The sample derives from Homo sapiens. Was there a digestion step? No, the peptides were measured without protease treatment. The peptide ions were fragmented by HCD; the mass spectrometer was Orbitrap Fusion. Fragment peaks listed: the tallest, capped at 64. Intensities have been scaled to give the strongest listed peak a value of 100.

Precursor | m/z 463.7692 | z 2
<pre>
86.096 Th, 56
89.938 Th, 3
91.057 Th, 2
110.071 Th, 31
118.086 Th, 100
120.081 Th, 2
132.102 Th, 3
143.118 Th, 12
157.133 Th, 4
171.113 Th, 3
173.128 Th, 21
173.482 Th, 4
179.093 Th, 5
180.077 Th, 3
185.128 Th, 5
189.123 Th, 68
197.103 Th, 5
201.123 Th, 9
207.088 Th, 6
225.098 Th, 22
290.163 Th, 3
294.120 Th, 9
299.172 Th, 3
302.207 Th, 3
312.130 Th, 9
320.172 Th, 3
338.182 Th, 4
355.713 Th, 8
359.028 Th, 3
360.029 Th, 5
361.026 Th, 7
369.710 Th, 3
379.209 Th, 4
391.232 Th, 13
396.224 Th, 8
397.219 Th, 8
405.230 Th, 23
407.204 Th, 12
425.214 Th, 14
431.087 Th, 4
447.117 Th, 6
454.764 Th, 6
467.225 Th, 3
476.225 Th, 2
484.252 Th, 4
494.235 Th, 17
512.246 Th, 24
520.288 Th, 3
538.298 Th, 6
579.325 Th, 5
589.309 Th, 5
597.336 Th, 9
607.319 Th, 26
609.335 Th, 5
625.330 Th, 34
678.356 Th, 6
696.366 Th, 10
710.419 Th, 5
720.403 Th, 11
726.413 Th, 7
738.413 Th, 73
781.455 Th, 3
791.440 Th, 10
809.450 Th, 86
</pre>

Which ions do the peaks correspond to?
118.086 y1; 189.123 y2; 302.207 y3; 726.413 y7; 201.123 b2; 425.214 b4; 512.246 b5; 625.330 b6; 738.413 b7; 369.710 b7 2+; 809.450 b8; 405.230 b8 2+; 171.113 y2-H2O; 407.204 b4-H2O; 494.235 b5-H2O; 607.319 b6-H2O; 720.403 b7-H2O; 791.440 b8-H2O; 396.224 b8-H2O 2+; 173.128 a2; 397.219 a4; 484.252 a5; 597.336 a6; 710.419 a7; 781.455 a8; 454.764 parent-H2O 2+; 157.133 internal-LA-CO; 185.128 internal-LA; 197.103 internal-SH-CO; 207.088 internal-SH-H2O; 225.098 internal-SH; 294.120 internal-SHS-H2O; 312.130 internal-SHS; 320.172 internal-LSH-H2O; 338.182 internal-LSH; 86.096 L/I immonium; 110.071 H immonium

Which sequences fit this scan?
SLSHSLLAV
Chance of being right: 95%

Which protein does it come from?
Centrosome-associated protein CEP250 (CEP250, Q9BV73), residues 2390 to 2398.

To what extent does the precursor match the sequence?
The theoretical m/z is 463.7689, which gives an error of +0.6 ppm.

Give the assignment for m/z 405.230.
The identity of the m/z 405.230 peak is b8 2+: the first 8 residues (SLSHSLLA), charge 2+.